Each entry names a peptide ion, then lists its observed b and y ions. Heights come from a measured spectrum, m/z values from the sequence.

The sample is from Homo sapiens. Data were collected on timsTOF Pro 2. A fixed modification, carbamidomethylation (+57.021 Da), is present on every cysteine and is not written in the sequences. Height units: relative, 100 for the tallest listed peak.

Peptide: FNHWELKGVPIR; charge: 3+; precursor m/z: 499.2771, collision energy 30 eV
288.203 78 y2
385.256 56 y3
391.766 76 y7^2+
399.178 57 b3
484.324 52 y4
506.754 70 b8^2+
541.346 90 y5
549.327 77 y9^2+
585.257 45 b4
617.856 100 y10^2+
669.441 42 y6
674.878 40 y11^2+
714.299 62 b5
782.525 35 y7
827.383 57 b6
911.567 38 y8
1097.647 33 y9

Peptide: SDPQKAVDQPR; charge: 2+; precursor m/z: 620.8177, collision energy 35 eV
272.172 61 y2
400.230 70 y3
428.178 57 b4
614.326 28 y5
627.310 100 b6
685.363 54 y6
813.458 81 y7
841.405 39 b8
941.516 23 y8
1038.569 26 y9
1153.596 59 y10

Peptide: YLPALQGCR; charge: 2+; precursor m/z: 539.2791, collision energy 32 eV
392.171 67 y3
520.230 80 y4
633.314 76 y5
704.351 75 y6
801.404 100 y7
914.488 60 y8

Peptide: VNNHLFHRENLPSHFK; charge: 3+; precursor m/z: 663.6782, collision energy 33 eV
294.181 100 y2
308.166 56 y5^2+
465.220 15 b4
631.313 61 b10^2+
632.831 51 y10^2+
687.855 69 b11^2+
706.365 34 y11^2+
725.373 38 b6
762.907 71 y12^2+
779.897 52 b13^2+
831.437 37 y13^2+
842.452 57 y7
848.427 30 b14^2+
888.458 44 y14^2+
945.480 40 y15^2+
1018.533 26 b8
1374.703 42 b11

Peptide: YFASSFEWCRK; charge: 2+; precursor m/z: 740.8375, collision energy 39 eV
303.214 8 y2
311.139 57 b2
382.176 36 b3
463.245 61 y3
556.240 43 b5
649.324 100 y4
703.309 34 b6
778.366 73 y5
832.351 14 b7
925.435 73 y6
1012.467 78 y7
1018.430 38 b8
1099.499 31 y8
1170.536 32 y9
1317.604 38 y10
1334.562 51 b10

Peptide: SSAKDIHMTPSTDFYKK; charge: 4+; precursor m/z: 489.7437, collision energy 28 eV
370.190 100 b7^2+
438.271 47 y3
486.234 34 b9^2+
489.230 27 b5
602.314 28 b6
739.373 28 b7
801.414 44 y6
985.499 24 y8

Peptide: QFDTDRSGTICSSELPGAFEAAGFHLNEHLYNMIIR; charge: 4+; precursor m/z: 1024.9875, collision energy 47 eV
492.209 30 b4
561.265 39 b10^2+
646.370 10 y5
708.377 47 y11^2+
728.312 23 b13^2+
792.833 27 b14^2+
809.434 23 y6
849.375 28 b15^2+
850.369 30 b7
878.951 26 y14^2+
914.470 29 y15^2+
922.518 14 y7
926.413 34 b17^2+
949.988 13 y16^2+
1008.438 17 b9
1014.510 24 y17^2+
1059.577 22 y8
1088.044 37 y18^2+
1121.522 10 b10
1123.562 29 y19^2+
1152.073 32 y20^2+
1171.024 26 b22^2+
1200.599 100 y21^2+
1257.142 28 y22^2+
1281.553 30 b11
1302.662 19 y10
1321.663 20 y23^2+
1408.695 31 y25^2+
1697.744 16 b15

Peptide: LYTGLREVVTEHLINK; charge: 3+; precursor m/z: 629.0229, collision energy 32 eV
435.224 76 b4
466.764 72 b8^2+
487.324 99 y4
516.298 79 b9^2+
548.308 45 b5
624.383 99 y5
753.425 40 y6
754.433 100 y13^2+
804.957 71 y14^2+
833.452 67 b7
854.473 91 y7
869.978 61 b15^2+
886.489 75 y15^2+
932.520 48 b8
1132.636 87 b10

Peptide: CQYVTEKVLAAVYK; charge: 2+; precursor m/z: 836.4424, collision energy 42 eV
289.096 61 b2
310.176 50 y2
409.245 58 y3
452.160 68 b3
480.282 57 y4
551.228 90 b4
551.319 100 y5
652.276 31 b5
664.403 73 y6
763.471 42 y7
781.319 42 b6
891.566 29 y8
1008.482 24 b8
1020.609 38 y9
1121.566 12 b9
1121.656 80 y10
1192.603 19 b10
1220.725 31 y11
1263.640 50 b11
1362.709 25 b12
1383.788 35 y12
1525.772 13 b13

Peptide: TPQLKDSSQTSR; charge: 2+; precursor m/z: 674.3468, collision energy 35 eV
578.289 69 y5
665.321 68 y6
683.372 63 b6
770.404 56 b7
780.348 51 y7
908.443 59 y8
1021.527 48 y9
1149.586 100 y10

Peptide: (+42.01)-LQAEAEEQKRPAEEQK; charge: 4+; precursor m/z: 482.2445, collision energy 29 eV
275.171 81 y2
351.177 11 y6^2+
404.214 100 y3
493.275 91 y8^2+
613.312 28 b10^2+
621.826 54 y10^2+
697.357 56 b12^2+

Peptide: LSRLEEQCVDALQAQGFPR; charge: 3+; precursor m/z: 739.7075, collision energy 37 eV
272.172 20 y2
357.224 35 b3
428.730 26 b7^2+
458.754 100 y8^2+
470.309 32 b4
476.262 28 y4
508.745 40 b8^2+
599.351 45 b5
604.320 34 y5
615.793 20 b10^2+
651.311 64 b11^2+
675.357 48 y6
728.394 21 b6
803.416 84 y7
856.452 38 b7
916.500 30 y8
987.537 33 y9
1009.000 48 y17^2+
1016.483 42 b8
1102.564 32 y10
1115.551 77 b9
1230.578 20 b10
1301.615 28 b11
1414.699 25 b12